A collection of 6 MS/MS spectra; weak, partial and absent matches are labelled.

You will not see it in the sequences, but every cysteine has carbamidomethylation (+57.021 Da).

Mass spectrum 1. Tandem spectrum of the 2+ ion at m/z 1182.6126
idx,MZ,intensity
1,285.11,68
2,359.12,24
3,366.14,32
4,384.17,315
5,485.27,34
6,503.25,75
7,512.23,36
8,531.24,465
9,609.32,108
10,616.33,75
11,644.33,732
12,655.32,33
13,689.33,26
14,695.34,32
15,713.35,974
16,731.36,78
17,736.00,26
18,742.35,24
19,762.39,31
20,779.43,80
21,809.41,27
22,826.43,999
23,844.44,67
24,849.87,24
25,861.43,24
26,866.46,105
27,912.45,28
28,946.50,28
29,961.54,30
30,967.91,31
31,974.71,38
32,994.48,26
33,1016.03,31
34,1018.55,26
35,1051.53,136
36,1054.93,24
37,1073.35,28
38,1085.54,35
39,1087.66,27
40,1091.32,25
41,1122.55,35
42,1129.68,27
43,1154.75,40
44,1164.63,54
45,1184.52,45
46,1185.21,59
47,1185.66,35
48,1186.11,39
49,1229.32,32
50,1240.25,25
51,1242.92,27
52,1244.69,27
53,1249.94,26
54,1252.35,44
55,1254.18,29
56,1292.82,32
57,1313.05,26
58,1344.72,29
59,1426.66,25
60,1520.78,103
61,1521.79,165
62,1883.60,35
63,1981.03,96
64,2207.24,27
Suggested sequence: [+26.0157]-EEVFLSIPCVLGQSGITDFVK (90%)
Error: +1.0 ppm; Share of listed intensity explained: 75%; Precursor neutral mass: 2363.211 Da
Ions assigned: 285.11: b2 | 384.17: b3 | 503.25: a4 | 531.24: b4 | 609.32: y5 | 616.33: a5 | 644.33: b5 | 655.32: int(PCVLGQ) | 713.35: b6-H2O | 731.36: b6 | 762.39: y7-NH3 | 779.43: y7 | 826.43: b7-H2O | 844.44: b7 | 866.46: y8 | 1051.53: y10 | 1164.63: y11 | 1520.78: y14 | 1981.03: y18

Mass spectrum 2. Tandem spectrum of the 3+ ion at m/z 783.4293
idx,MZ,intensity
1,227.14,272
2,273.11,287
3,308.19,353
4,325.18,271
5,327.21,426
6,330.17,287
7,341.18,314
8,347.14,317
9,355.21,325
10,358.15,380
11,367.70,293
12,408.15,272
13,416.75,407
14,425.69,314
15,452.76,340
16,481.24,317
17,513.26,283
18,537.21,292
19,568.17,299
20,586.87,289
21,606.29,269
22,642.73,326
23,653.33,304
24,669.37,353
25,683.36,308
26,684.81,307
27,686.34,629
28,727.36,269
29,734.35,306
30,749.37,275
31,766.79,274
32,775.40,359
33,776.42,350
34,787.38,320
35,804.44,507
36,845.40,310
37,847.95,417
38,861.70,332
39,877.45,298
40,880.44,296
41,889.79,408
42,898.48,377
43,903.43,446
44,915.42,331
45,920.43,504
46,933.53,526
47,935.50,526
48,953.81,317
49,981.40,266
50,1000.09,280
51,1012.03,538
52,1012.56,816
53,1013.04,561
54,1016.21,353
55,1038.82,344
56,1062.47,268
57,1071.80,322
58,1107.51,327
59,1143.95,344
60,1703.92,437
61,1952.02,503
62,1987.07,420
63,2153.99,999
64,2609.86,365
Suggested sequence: [+26.0157]-ISVAGVTSGNVGYLAHAIHQVTK (30%)
Precursor neutral mass: 2347.266 Da
Ions assigned: 227.14: b2 | 308.19: b3-H2O | 669.37: y12++ | 804.44: y15++ | 847.95: y16++ | 898.48: y17++ | 933.53: y8 | 1012.03: y20++ | 1952.02: y19

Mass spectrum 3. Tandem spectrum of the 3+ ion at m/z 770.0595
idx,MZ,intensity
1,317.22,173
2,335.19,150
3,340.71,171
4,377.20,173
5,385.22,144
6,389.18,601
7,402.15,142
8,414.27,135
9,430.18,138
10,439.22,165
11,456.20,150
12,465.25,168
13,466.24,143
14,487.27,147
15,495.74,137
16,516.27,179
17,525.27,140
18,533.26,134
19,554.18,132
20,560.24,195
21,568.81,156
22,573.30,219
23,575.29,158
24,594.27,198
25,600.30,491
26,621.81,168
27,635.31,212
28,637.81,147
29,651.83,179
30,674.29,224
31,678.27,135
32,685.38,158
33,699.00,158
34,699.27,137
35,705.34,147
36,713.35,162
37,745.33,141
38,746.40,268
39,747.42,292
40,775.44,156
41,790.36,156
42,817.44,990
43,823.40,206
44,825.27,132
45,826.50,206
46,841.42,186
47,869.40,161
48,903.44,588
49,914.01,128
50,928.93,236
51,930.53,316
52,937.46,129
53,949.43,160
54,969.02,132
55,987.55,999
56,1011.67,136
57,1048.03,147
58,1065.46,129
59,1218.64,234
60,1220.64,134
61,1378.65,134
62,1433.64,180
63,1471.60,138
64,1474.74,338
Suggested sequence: TTPYQIACGISQGLADNTVVAK selected as M+1 (50%) or TTPYQ[+0.9840]IACGISQGLADNTVVAK (5%)
Precursor neutral mass: 2307.157 Da (M+1 peak)
Ions assigned (first sequence): 317.22: y3 | 389.18: int(PYQ) | 573.30: int(PYQIA) | 746.40: y7 | 817.44: y8 | 930.53: y9 | 987.55: y10

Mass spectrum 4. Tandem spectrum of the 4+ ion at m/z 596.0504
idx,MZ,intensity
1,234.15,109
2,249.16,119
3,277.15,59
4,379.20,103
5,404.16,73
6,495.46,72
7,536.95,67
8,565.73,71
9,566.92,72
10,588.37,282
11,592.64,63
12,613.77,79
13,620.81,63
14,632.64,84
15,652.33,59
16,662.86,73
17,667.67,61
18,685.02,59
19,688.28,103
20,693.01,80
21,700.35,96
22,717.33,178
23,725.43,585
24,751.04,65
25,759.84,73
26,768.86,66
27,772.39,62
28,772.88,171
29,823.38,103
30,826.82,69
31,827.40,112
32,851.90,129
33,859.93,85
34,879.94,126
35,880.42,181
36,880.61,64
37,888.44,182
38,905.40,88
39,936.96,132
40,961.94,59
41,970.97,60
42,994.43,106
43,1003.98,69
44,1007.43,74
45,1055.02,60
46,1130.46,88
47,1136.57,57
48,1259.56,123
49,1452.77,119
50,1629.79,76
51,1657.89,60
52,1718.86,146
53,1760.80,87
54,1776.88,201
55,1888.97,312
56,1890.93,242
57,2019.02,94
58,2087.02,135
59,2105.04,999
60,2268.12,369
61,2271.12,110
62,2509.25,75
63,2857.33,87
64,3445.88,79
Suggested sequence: LYSEIGHEEFSNIHHQLISK (85%)
Molecular formula: C107H161N29O33; Error: -3.6 ppm; Share of listed intensity explained: 45%; Precursor neutral mass: 2380.172 Da
Ions assigned: 234.15: y2 | 249.16: a2 | 277.15: b2 | 588.37: y5 | 592.64: y15+++ | 725.43: y6 | 859.93: y14++ | 879.94: y15-NH3++ | 888.44: y15++ | 1452.77: y12 | 1718.86: y14 | 1888.97: y16 | 2087.02: y18-H2O | 2105.04: y18 | 2268.12: y19

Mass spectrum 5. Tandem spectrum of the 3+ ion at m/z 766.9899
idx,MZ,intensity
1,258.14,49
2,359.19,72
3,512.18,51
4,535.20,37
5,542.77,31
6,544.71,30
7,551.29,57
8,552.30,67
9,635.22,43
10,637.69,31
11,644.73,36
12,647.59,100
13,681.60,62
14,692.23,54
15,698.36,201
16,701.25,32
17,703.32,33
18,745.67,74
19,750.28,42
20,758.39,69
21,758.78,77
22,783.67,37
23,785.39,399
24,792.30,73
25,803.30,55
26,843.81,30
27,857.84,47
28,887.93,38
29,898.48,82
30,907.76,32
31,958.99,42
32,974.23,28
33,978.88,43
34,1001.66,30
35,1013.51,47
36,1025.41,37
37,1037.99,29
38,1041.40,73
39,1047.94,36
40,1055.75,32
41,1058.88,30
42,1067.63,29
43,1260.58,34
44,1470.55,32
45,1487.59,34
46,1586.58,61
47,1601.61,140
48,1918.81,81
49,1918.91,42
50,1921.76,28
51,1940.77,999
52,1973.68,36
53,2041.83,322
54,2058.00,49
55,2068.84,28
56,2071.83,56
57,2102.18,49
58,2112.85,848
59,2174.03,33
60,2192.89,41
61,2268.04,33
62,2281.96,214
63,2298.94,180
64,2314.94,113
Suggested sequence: SVATPEGECSMDDLSFYVNR with a sodium ion in place of a proton (+21.982 Da); the site is not settled (40%)
Precursor neutral mass: 2297.948 Da
Ions assigned: 258.14: b3 | 359.19: b4 | 551.29: y4 | 698.36: y5 | 785.39: y6 | 857.84: y14++ | 898.48: y7 | 1013.51: y8 | 1047.94: y18-H2O++ | 1601.61: b15 | 1940.77: y16 | 2041.83: y17 | 2112.85: y18

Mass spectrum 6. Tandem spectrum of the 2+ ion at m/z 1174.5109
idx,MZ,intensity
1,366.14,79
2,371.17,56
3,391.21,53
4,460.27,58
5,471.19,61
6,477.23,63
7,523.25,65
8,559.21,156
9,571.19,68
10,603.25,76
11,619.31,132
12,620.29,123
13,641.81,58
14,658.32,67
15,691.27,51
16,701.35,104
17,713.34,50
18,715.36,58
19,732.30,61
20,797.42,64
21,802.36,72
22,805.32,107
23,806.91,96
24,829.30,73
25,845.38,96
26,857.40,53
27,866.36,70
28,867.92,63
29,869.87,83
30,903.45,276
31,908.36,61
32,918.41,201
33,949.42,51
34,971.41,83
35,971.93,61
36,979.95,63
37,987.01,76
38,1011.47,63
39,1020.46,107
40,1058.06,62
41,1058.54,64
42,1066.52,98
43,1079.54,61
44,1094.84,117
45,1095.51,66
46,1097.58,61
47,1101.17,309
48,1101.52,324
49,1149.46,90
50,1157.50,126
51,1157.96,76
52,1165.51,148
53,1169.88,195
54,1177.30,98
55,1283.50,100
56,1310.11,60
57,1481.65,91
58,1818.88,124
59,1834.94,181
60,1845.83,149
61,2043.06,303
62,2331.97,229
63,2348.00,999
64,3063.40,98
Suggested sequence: GDFAN[+0.9840]ANNFDNTYGQVSEDLR (45%) or GDFANAN[+0.9840]NFDNTYGQVSEDLR (40%)
Precursor neutral mass: 2347.007 Da
Ions assigned (first sequence): 559.21: b6-H2O | 619.31: y5 | 691.27: b7 | 701.35: y6-NH3 | 805.32: b8 | 903.45: y8 | 1066.52: y9 | 1165.51: precursor-H2O++ | 2348.00: precursor

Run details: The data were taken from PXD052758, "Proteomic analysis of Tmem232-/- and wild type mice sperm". The biological source of the sample is Mus musculus. Proteolysis: trypsin. The measurements were made on timsTOF Pro. The peak lists were processed by MaxQuant, which moves fragments of known charge to their 1+ m/z.